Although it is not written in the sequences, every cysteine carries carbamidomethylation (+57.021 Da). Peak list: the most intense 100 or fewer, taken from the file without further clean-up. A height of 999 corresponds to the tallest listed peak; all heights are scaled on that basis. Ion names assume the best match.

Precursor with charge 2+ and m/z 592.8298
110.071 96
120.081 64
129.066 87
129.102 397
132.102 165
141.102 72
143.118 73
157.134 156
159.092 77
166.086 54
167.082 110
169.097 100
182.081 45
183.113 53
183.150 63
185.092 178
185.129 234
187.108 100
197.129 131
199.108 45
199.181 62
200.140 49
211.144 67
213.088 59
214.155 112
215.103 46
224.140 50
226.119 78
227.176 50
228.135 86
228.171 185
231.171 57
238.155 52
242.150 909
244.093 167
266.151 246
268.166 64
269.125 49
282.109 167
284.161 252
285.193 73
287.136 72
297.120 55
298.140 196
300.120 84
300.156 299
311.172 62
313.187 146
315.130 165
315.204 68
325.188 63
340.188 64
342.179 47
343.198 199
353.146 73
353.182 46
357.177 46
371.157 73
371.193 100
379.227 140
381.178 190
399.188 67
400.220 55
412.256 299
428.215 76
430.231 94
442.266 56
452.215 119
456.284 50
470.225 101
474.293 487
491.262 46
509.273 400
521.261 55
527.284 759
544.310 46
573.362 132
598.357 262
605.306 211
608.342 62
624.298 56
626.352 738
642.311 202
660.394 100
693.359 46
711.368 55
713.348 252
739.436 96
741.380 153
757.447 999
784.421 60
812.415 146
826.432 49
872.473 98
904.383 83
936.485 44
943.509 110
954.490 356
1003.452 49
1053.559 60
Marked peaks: b2 = 129.066, y1 = 132.102, a3 = 214.155, b3-H2O = 224.140, y2 = 231.171, b3 = 242.150, int PSV-H2O = 266.151, int DPS-H2O = 282.109, int PSV = 284.161, a4 = 285.193, int DPS = 300.120, int IAD = 300.156, b4 = 313.187, int SVK = 315.204, int VKD = 343.198, int ADPS = 371.157, int AIAD = 371.193, y7²⁺ = 379.227, int DPSV = 399.188, a5 = 400.220, int PSVK = 412.256, b5 = 428.215, int SVKD = 430.231, int VKDV = 442.266, y4-H2O = 456.284, y4 = 474.293, b11²⁺ = 527.284, y5 = 573.362, int PSVKDV = 626.352, y6 = 660.394, b8-H2O = 693.359, b8 = 711.368, y7-H2O = 739.436, y7 = 757.447, y8 = 872.473, b10-H2O = 936.485, y9 = 943.509, b10 = 954.490, b11 = 1053.559
Candidates:
1) GAIADPSVKDVL (high)
Mods: none
Monoisotopic mass: 1183.6449 Da
Precursor mass error: +0.2 ppm
Species: Caenorhabditis elegans

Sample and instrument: Sample species: Caenorhabditis elegans. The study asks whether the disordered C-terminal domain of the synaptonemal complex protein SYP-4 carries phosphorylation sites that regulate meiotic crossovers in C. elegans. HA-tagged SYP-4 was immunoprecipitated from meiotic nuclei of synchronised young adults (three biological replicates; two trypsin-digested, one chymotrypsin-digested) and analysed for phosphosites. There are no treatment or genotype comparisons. The sample: strain: syp-4::ha(ie29); gfp::cosa-1(meIs8); genotype: HA-tagged SYP-4, GFP-tagged COSA-1; material: meiotic nuclei from germline; time: young adult (48 hours after L1); medium: peptone-enriched nematode growth medium with E. coli OP50; treatment: bait: anti-HA antibody (SYP-4::HA); extract: anti-HA immunoprecipitation, in-gel digestion. Cleavage enzyme: chymotrypsin.